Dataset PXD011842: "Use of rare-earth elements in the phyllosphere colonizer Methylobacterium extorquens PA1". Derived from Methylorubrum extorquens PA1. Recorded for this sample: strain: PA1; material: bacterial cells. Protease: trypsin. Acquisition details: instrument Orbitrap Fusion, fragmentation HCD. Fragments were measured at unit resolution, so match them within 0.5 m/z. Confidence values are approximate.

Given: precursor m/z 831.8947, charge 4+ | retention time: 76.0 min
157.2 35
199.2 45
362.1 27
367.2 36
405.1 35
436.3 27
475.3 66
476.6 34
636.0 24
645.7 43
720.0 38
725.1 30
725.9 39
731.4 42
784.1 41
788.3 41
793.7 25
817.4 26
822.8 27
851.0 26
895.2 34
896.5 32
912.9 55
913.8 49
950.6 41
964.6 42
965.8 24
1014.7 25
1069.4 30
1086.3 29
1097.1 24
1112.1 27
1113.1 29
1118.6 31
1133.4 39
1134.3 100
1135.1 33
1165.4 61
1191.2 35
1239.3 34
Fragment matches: 475.3 -> y7^2+, 720.0 -> y12^2+, 784.1 -> y13^2+, 1086.3 -> y19^2+, 1165.4 -> y21^2+, 912.9 -> y24^3+, 1069.4 -> b19^2+, 157.2 -> a2 or y1-18
Proposed sequence: IAPFC(cam)PYFSAC(cam)GGC(cam)AVQHLAPAPYAEWKR
P(correct): 0.90
Calculated mass: 3323.5467 Da; Intensity explained: 24%; Backbone bonds with an ion: 7 of 28; Measured neutral mass: 3323.550 Da